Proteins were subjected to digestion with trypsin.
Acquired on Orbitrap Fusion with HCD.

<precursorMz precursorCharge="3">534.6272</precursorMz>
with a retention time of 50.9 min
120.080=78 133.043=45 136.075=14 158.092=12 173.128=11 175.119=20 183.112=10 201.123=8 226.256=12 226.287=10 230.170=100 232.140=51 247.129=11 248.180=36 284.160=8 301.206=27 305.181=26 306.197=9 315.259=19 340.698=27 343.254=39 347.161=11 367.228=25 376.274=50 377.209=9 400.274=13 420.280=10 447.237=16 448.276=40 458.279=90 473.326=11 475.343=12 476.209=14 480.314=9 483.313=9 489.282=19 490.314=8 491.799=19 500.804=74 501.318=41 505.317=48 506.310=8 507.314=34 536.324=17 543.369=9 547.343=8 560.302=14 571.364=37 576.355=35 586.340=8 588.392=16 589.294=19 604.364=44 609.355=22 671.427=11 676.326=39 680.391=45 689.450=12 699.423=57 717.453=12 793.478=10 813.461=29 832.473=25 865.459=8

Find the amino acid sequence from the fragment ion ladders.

Precursor m/z 534.6272 at 3+ works out to 1600.860 Da neutral mass.

Start at 19.018 (water plus a proton) and follow the y series from the C-terminus:
y1 175.119: +156.101 = R
y2 232.140: +57.021 = G
y4 476.209: +244.069 = tentatively D + E, or M(+15.99) + P, order unknown
y5 589.294: +113.085 = L/I
y6 676.326: +87.032 = S
End of the y ladder to MH+: 925.54 = an unresolved gap

Beginning at a proton (1.007), read the b ions from the N-terminus:
b1 343.254: +342.247 = L/I with the terminal +229.16
b2 458.279: +115.025 = D
b3 571.364: +113.085 = L/I
b4 699.423: +128.059 = Q
b5 813.461: +114.038 = N

Across the two ladders, b 813.461 to the complement of y 676.326: 113.09 = L/I

Together the steps give [TMT6plex]-LDLQNLSL(244.069 Da)GR, with each open stretch written as its mass. Each L may be isoleucine.

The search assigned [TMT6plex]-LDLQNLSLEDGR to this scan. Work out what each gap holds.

ED weighs 244.070, for the gap of 244.069.
Whole peptide: calculated 1600.862 Da, measured 1600.860.

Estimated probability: 0.99
Annotation:
- 158.092: y1-NH3
- 175.119: y1
- 230.170: whole tag
- 232.140: y2
- 315.259: a1
- 343.254: b1
- 458.279: b2
- 476.209: y4
- 543.369: a3
- 571.364: b3
- 589.294: y5
- 671.427: a4
- 676.326: y6
- 699.423: b4
- 813.461: b5